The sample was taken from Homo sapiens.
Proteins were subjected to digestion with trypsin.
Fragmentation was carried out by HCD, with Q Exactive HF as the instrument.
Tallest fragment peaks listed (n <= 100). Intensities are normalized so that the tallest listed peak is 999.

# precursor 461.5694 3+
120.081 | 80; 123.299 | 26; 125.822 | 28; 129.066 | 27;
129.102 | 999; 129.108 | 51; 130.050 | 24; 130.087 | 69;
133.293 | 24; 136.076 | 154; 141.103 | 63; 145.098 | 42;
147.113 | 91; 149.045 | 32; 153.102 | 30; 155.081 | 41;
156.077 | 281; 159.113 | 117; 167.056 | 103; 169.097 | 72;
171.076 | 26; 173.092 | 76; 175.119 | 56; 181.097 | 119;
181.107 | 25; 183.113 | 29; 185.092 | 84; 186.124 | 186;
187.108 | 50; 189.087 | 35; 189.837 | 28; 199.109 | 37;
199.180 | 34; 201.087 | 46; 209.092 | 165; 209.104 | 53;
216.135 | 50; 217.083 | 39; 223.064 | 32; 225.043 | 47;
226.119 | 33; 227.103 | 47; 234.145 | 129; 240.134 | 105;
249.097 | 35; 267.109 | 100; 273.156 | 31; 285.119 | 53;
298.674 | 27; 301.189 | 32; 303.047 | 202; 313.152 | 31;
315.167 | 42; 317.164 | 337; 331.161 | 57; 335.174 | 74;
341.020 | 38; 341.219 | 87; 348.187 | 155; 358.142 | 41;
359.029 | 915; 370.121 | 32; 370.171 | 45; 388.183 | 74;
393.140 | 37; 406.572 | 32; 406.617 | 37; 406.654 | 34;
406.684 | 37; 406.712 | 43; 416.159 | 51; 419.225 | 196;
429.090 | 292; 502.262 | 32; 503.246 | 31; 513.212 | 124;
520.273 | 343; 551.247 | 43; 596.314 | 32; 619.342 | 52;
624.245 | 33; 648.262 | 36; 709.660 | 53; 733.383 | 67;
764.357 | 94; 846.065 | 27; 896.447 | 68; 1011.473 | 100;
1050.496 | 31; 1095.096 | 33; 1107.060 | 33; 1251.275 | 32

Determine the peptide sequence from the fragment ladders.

With a charge of 3+, the precursor at m/z 461.5694 amounts to 1381.686 Da as a neutral molecule.

y series, reading in from the C-terminus, initial value water plus a proton (19.018):
y1 147.113: +128.095 = K
y2 234.145: +87.032 = S
y3 348.187: +114.042 = N
y4 419.225: +71.038 = A
y5 520.273: +101.048 = T
y6 619.342: +99.069 = V
y7 733.383: +114.041 = N
y8 896.447: +163.064 = Y
y9 1011.473: +115.026 = D
Subtract the last y ion from the whole peptide (MH+): 371.22 = a gap of unknown composition

b series, reading in from the N-terminus, initial value a proton (1.007):
b2 187.108: +186.101 = a gap consistent with S + V
b? 764.357: +577.249 = a gap of unknown composition

b 187.108 plus y 1011.473 differs from the neutral mass plus two protons by 185.12 = a gap consistent with G + K

So far the sequence reads <gap 186.101><gap 185.12>DYNVTANSK, with masses in place of the unread parts.

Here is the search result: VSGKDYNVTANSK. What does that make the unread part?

- VS: calculated 186.100, observed 186.101
- GK: calculated 185.116, observed 185.12
Its calculated mass is 1381.684 Da, and the precursor gives 1381.686.

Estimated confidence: 0.99
Ions assigned:
147.113 y1
234.145 y2
348.187 y3
419.225 y4
520.273 y5
619.342 y6
733.383 y7
896.447 y8
1011.473 y9
187.108 b2
764.357 b7
129.102 y1-18
130.087 y1-17
331.161 y3-17
502.262 y5-18
503.246 y5-17
169.097 b2-18
226.119 b3-18
159.113 a2
216.135 a3
273.156 int(SGK)
315.167 int(NVT)
388.183 int(SGKD)
393.140 int(DYN)
136.076 Y immonium